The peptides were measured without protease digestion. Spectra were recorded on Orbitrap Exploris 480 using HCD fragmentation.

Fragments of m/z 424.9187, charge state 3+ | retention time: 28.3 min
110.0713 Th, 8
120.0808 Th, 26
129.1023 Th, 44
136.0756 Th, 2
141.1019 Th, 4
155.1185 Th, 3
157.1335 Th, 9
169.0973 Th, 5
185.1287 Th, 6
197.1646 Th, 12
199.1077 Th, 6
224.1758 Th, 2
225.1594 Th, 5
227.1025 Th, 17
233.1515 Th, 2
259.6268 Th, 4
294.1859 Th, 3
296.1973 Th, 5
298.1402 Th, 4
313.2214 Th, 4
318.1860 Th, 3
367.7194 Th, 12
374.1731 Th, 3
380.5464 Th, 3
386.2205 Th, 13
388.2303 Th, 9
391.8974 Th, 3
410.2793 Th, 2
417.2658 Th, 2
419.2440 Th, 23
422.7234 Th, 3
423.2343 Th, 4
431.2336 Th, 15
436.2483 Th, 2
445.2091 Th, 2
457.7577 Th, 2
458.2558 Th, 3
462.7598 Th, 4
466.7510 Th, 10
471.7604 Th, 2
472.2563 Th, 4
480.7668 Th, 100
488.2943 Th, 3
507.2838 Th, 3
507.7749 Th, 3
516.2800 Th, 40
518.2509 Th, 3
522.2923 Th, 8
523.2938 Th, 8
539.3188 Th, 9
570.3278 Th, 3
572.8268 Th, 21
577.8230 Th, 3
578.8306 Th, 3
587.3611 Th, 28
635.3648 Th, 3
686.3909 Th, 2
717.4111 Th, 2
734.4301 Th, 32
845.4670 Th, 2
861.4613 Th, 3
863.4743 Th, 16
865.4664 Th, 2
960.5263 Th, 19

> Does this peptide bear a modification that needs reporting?
No, none to report.

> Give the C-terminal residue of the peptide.
V (valine).

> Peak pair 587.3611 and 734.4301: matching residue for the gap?
Taking the difference yields 147.0690, in agreement with phenylalanine (F), residue mass 147.0684.

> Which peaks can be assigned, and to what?
y3 at 388.23, y5 at 587.36, y5++ at 294.19, y6 at 734.43, y6++ at 367.72, y7 at 863.47, y8 at 960.53, y8++ at 480.77, y9++ at 516.28, y10++ at 572.83, b3 at 313.22, b4 at 410.28, b5 at 539.32, b6 at 686.39, y6-NH3 at 717.41, y7-H2O at 845.47, y7-H2O++ at 423.23, y8-H2O++ at 471.76, y8-NH3++ at 472.26, y9-H2O++ at 507.28, y9-NH3++ at 507.77, b2-H2O at 224.18, b2-NH3 at 225.16, b3-NH3 at 296.20, b5-NH3 at 522.29, prec-NH3+++ at 419.24, internal AP-CO at 141.10, internal LA-CO at 157.13, internal AP at 169.10, internal LA at 185.13, internal PE-CO at 199.11, internal PE at 227.10, internal APE at 298.14, internal PEF at 374.17, internal APEF at 445.21, immonium F at 120.08

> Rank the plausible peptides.
KLAPEFAKRNV
Confidence: high, 99%